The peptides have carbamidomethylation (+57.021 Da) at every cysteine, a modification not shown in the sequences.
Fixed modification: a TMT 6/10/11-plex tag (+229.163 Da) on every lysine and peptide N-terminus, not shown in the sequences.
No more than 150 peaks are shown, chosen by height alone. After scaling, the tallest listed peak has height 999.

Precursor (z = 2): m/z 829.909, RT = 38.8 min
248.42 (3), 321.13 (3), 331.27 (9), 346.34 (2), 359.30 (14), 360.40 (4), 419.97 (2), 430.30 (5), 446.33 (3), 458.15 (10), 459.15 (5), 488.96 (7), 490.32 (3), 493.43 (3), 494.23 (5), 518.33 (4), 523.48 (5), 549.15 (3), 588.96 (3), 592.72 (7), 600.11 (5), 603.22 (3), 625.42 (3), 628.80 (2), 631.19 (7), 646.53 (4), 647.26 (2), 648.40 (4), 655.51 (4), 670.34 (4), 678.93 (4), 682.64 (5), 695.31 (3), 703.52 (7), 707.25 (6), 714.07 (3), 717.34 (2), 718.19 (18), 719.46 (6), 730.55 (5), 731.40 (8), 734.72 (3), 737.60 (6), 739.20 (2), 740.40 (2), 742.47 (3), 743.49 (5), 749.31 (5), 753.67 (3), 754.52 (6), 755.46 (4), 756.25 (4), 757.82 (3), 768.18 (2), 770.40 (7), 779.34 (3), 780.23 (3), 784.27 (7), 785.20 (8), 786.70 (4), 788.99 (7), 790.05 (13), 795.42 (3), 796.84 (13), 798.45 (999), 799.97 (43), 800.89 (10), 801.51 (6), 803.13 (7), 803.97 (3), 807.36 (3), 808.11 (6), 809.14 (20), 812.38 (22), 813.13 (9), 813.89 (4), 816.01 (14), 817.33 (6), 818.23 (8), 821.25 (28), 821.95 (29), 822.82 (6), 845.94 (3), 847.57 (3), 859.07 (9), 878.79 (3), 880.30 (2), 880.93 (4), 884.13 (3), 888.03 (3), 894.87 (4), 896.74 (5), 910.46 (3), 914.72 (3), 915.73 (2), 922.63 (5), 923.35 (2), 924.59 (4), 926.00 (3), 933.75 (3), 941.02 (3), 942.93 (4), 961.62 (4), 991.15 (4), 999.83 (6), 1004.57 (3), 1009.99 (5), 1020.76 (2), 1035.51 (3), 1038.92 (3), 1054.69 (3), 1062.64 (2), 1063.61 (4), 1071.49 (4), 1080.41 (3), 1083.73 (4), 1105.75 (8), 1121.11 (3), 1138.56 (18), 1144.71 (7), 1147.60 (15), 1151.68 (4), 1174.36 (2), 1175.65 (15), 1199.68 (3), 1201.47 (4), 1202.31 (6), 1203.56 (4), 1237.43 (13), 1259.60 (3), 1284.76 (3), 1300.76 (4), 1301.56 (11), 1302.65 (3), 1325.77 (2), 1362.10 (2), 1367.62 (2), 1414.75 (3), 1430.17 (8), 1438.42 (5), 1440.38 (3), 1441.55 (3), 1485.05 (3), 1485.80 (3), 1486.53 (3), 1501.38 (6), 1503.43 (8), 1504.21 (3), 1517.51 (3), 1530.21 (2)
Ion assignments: -
Best match: EVMEQSAGIM(ox)YR - weak, 55% / EVM(ox)EQSAGIMYR - very weak, 5%
The fragments leave the site open.
Neutral mass: 1657.803 Da

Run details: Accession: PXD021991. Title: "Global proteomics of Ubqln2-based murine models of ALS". The study's record names Homo sapiens and Mus musculus. Sample conditions: material: hippocampus; tmt channels: Ubqln2 knockout and wild type littermates mixed; method: TMT10-plex SPS-MS3, Orbitrap Fusion; fraction: 2. Cleavage enzyme: trypsin. The fragmentation method was CID. Fragment tolerance: 0.5 m/z.